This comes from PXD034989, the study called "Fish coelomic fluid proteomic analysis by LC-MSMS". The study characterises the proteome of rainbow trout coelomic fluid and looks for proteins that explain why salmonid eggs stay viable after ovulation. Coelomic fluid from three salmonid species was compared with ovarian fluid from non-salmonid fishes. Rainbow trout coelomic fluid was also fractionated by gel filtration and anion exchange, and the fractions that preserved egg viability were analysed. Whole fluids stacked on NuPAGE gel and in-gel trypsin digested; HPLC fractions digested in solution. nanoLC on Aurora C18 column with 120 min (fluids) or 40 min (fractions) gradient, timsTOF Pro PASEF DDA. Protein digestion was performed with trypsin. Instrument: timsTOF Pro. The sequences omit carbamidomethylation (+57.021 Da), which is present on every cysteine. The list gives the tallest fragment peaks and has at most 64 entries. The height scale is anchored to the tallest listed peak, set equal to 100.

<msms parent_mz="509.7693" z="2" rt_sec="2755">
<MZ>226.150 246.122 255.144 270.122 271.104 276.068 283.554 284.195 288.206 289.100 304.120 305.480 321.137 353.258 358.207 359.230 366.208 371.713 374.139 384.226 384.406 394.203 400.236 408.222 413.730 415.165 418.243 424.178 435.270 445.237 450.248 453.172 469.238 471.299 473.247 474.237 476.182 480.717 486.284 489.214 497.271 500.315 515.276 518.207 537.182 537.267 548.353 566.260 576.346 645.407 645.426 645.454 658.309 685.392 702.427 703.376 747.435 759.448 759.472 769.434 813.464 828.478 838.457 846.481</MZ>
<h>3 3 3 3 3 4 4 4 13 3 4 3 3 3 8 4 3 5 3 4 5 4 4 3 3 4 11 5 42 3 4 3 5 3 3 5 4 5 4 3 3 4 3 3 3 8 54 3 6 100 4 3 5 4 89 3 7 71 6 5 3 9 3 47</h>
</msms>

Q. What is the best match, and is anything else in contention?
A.
- GDSGGPLFLR	0.99

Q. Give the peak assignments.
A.
288.206,y2
371.713,y7-NH3^2
418.243,y3-NH3
435.270,y3
453.172,b6-H2O
471.299,int. PLFL
548.353,y4
566.260,b7-H2O
645.407,y5
702.427,y6
759.448,y7
828.478,y8-H2O
846.481,y8

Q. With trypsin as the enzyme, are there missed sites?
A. No missed cleavages.

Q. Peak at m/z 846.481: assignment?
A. Peak m/z 846.481 -> y8: the last 8 residues (SGGPLFLR), charge 1+.

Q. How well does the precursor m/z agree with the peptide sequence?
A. The error is -0.3 ppm, given a calculated m/z of 509.7694.

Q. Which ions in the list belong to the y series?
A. y2, y3, y4, y5, y6, y7 and y8.